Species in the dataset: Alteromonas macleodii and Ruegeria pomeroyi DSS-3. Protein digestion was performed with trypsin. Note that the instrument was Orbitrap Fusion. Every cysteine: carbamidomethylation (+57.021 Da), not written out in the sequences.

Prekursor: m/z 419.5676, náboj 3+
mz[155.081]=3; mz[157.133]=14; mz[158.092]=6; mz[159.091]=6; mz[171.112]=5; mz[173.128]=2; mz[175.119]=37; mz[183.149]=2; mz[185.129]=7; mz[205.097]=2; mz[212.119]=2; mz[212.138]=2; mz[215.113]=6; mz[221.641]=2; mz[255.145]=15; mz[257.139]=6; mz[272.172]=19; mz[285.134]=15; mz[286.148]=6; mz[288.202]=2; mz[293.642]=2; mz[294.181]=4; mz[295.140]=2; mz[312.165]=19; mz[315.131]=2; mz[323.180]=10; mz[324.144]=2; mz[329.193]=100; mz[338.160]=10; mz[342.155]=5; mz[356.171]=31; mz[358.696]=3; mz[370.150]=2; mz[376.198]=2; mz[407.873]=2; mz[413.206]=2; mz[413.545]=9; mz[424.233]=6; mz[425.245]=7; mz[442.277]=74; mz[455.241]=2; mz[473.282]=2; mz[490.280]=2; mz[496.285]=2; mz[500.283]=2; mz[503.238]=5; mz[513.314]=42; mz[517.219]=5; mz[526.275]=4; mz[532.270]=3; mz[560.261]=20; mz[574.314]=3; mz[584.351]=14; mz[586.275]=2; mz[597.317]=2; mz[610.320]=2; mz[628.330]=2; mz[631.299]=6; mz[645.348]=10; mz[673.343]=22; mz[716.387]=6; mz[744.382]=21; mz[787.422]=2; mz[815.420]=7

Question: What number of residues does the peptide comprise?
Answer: 12 residues long.

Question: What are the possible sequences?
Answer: AFHFGLAALGPR
Match probability: 99%

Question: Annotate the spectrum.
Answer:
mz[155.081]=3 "int. GP"; mz[157.133]=14 "int. LA-CO"; mz[158.092]=6 "y1-NH3"; mz[159.091]=6 "?"; mz[171.112]=5 "int. GL"; mz[173.128]=2 "?"; mz[175.119]=37 "y1"; mz[183.149]=2 "?"; mz[185.129]=7 "int. LA"; mz[205.097]=2 "int. FG"; mz[212.119]=2 "?"; mz[212.138]=2 "?"; mz[215.113]=6 "?"; mz[221.641]=2 "y4++"; mz[255.145]=15 "y2-NH3"; mz[257.139]=6 "int. FH-CO"; mz[272.172]=19 "y2"; mz[285.134]=15 "int. FH"; mz[286.148]=6 "?"; mz[288.202]=2 "?"; mz[293.642]=2 "?"; mz[294.181]=4 "?"; mz[295.140]=2 "?"; mz[312.165]=19 "y3-NH3"; mz[315.131]=2 "?"; mz[323.180]=10 "?"; mz[324.144]=2 "?"; mz[329.193]=100 "y3"; mz[338.160]=10 "b3-H2O"; mz[342.155]=5 "int. HFG"; mz[356.171]=31 "b3"; mz[358.696]=3 "?"; mz[370.150]=2 "?"; mz[376.198]=2 "?"; mz[407.873]=2 "?"; mz[413.206]=2 "?"; mz[413.545]=9 "?"; mz[424.233]=6 "?"; mz[425.245]=7 "?"; mz[442.277]=74 "y4"; mz[455.241]=2 "int. HFGL"; mz[473.282]=2 "?"; mz[490.280]=2 "?"; mz[496.285]=2 "y5-NH3"; mz[500.283]=2 "?"; mz[503.238]=5 "b4"; mz[513.314]=42 "y5"; mz[517.219]=5 "?"; mz[526.275]=4 "?"; mz[532.270]=3 "a5"; mz[560.261]=20 "b5"; mz[574.314]=3 "?"; mz[584.351]=14 "y6"; mz[586.275]=2 "?"; mz[597.317]=2 "?"; mz[610.320]=2 "?"; mz[628.330]=2 "?"; mz[631.299]=6 "?"; mz[645.348]=10 "a6"; mz[673.343]=22 "b6"; mz[716.387]=6 "a7"; mz[744.382]=21 "b7"; mz[787.422]=2 "a8"; mz[815.420]=7 "b8"

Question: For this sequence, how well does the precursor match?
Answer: Theoretical m/z 419.5681; mass error -1.3 ppm.

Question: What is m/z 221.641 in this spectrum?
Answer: mz=221.641; ion=y4++; description=the last 4 residues (LGPR), charge 2+

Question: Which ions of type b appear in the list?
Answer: b3, b4, b5, b6, b7 and b8.

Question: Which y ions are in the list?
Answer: y1, y2, y3, y4, y5 and y6.